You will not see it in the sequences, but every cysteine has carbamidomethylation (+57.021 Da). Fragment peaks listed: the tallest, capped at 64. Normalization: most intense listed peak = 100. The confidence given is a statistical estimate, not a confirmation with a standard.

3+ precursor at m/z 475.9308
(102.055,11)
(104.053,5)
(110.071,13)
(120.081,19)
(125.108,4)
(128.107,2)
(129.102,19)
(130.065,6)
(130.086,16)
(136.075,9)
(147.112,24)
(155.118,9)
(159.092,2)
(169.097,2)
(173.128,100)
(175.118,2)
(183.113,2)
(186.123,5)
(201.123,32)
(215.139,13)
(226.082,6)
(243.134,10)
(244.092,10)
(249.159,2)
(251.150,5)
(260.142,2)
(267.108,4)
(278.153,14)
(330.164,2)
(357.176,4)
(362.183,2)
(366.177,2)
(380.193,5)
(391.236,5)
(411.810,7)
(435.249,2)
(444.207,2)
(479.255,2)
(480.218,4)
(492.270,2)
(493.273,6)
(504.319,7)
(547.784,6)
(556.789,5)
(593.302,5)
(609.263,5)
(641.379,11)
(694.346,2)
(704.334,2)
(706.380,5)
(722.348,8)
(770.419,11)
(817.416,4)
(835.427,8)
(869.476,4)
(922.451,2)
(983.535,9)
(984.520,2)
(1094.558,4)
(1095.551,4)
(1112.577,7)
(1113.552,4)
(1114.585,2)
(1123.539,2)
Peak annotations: y1 = 147.112; y2 = 278.153; y3 = 391.236; y4 = 504.319; y5 = 641.379; y6 = 770.419; y7 = 869.476; y7++ = 435.249; y8 = 983.535; y8++ = 492.270; y9 = 1112.577; y9++ = 556.789; b2 = 201.123; b8 = 922.451; y1-H2O = 129.102; y1-NH3 = 130.086; y2-H2O = 260.142; y9-H2O = 1094.558; y9-NH3 = 1095.551; y9-H2O++ = 547.784; b2-H2O = 183.113; a2 = 173.128; IE-CO internal = 215.139; EN-H2O internal = 226.082; IE internal = 243.134; EN internal = 244.092; HL internal = 251.150; EH internal = 267.108; SIE internal = 330.164; IEN internal = 357.176; EHL-H2O internal = 362.183; VEH internal = 366.177; EHL internal = 380.193; SIEN internal = 444.207; NVEH internal = 480.218; EHLL internal = 493.273; immonium E = 102.055; immonium M = 104.053; immonium H = 110.071
Best candidate: LSIENVEHLLMK
Conf.: near certain
Alternative assignments: none found
Modifications: none; Error: +0.6 ppm; Intensity explained: 76%; Precursor neutral mass: 1424.771 Da; Order not fixed by the main ion series: L1-S2

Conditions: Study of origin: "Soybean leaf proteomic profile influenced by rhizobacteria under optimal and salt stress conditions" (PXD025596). The sample was obtained from Glycine max. The sample: material: leaf; setting: growth chamber, vermiculite; time: 28 days after planting. Proteins were subjected to digestion with trypsin. The mass spectrometer was Q Exactive HF.